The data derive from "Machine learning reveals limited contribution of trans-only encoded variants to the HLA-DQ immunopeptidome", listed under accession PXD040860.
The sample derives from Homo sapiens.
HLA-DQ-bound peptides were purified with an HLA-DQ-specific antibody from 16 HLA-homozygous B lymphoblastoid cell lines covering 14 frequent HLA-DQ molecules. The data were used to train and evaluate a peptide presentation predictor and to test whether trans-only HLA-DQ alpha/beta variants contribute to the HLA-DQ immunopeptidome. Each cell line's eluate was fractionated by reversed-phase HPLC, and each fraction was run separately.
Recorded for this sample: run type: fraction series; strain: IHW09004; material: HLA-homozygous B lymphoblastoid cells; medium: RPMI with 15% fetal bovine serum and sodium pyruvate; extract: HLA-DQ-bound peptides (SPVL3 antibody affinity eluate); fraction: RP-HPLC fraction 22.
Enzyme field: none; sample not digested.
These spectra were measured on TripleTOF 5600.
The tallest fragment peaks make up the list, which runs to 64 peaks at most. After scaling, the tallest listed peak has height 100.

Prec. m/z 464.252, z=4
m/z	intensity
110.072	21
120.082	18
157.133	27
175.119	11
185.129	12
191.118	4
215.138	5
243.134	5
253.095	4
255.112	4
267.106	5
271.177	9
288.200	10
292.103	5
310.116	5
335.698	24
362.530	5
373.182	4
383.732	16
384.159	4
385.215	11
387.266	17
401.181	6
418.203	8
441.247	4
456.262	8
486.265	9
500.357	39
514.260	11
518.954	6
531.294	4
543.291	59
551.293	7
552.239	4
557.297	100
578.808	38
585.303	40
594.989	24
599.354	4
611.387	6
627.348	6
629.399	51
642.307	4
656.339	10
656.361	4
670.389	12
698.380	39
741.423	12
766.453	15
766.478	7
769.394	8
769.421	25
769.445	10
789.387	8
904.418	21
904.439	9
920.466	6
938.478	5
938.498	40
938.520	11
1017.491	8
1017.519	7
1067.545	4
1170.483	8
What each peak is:
- 175.119: y_1
- 288.200: y_2
- 500.357: y_4
- 629.399: y_5
- 766.453: y_6
- 383.732: y_6(2+)
- 441.247: y_7(2+)
- 938.498: y_8
- 543.291: y_9(2+)
- 362.530: y_9(3+)
- 578.808: y_10(2+)
- 518.954: y_13(3+)
- 557.297: y_14(3+)
- 594.989: y_15(3+)
- 185.129: b_2
- 456.262: b_4
- 585.303: b_5
- 698.380: b_6
- 769.421: b_7
- 385.215: b_7(2+)
- 271.177: y_2-NH3
- 611.387: y_5-H2O
- 157.133: a_2
- 670.389: a_6
- 741.423: a_7
- 215.138: internal EL-CO
- 243.134: internal EL
- 253.095: internal DH
- 310.116: internal GDH
- 401.181: internal DRE
- 514.260: internal LDRE
- 110.072: immonium H
- 120.082: immonium F
Candidate: ALDRELAFGDHELVIR (near certain, 99%)
Formula: C82H132N24O25; Theoretical neutral mass: 1852.9795 Da; Intensity explained: 74%; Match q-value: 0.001; Protein: Sodium/hydrogen exchanger 6 (SLC9A6, Q92581); Taxon: Homo sapiens; Neutral mass: 1852.979 Da; Order not fixed by the main ion series: L13-V14